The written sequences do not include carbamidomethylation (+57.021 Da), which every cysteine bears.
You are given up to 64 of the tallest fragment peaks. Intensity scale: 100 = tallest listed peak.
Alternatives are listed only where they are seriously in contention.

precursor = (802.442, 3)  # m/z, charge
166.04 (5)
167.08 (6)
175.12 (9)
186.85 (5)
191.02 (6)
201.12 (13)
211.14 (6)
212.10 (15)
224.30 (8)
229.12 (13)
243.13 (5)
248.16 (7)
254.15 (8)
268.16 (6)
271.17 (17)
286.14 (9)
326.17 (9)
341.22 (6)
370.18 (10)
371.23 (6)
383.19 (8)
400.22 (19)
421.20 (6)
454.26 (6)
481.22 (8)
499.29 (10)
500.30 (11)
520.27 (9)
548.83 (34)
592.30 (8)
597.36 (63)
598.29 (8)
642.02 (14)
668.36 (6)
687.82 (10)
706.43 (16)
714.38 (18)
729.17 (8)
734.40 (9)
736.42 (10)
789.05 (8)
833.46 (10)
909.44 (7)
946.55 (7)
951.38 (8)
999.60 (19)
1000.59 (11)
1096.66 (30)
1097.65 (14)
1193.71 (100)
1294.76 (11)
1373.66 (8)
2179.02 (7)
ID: VK[Carbamyl]EVSQPNWTPPPEVTLVLTK [30%] or [Carbamyl]-VKEVSQPNWTPPPEVTLVLTK [10%]
Too few site-determining ions to place the modification firmly.
Precursor neutral mass: 2404.304 Da
Identified fragments (top candidate): internal-VT at 201.12, internal-PN at 212.10, internal-EV at 229.12, y2 at 248.16, b2-NH3 at 254.15, b2 at 271.17, b3-NH3 at 383.19, b3 at 400.22, internal-PPPE at 421.20, b4 at 499.29, y9^2 at 500.30, y10^2 at 548.83, y11^2 at 597.36, b10-NH3^2 at 598.29, b6 at 714.38, y9 at 999.60, y10 at 1096.66, y11 at 1193.71, y12 at 1294.76

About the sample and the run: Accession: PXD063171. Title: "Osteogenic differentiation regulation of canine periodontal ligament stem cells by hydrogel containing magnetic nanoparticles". The sample was taken from Canis lupus lupus. Conditions of this sample: material: periodontal ligament stem cells. Digestion of the proteins employed trypsin. The mass spectrometer used for acquisition was Q Exactive.